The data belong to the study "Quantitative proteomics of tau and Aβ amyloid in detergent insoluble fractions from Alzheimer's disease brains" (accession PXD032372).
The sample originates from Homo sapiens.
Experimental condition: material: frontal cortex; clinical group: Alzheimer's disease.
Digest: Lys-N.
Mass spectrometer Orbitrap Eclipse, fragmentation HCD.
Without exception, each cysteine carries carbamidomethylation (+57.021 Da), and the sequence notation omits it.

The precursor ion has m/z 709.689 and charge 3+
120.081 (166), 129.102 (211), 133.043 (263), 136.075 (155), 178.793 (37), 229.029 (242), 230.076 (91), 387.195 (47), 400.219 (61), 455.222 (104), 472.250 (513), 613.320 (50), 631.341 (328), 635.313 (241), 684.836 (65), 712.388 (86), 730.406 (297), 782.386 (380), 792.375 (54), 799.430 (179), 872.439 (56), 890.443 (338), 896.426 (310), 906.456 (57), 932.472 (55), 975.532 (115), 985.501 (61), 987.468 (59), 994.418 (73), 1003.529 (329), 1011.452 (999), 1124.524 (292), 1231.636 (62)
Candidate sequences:
#1 KSGTASVVCLLN[Deamidated]NFYPREA (confidence 98%)
Chemical formula: C93H147N25O30S | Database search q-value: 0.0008 | Precursor neutral mass: 2126.045 Da | Order not fixed by the main ion series: K1-V7, P16-A19
Peak identities:
472.250 y4
635.313 y5
782.386 y6
896.426 y7
1011.452 y8
1124.524 y9
631.341 b7
730.406 b8
890.443 b9
1003.529 b10
1231.636 b12
455.222 y4-NH3
994.418 y8-NH3
712.388 b8-H2O
872.439 b9-H2O
985.501 b10-H2O
975.532 a10
230.076 int. N[Deamidated]N
120.081 Imm-F
133.043 Imm-C(cam)
136.075 Imm-Y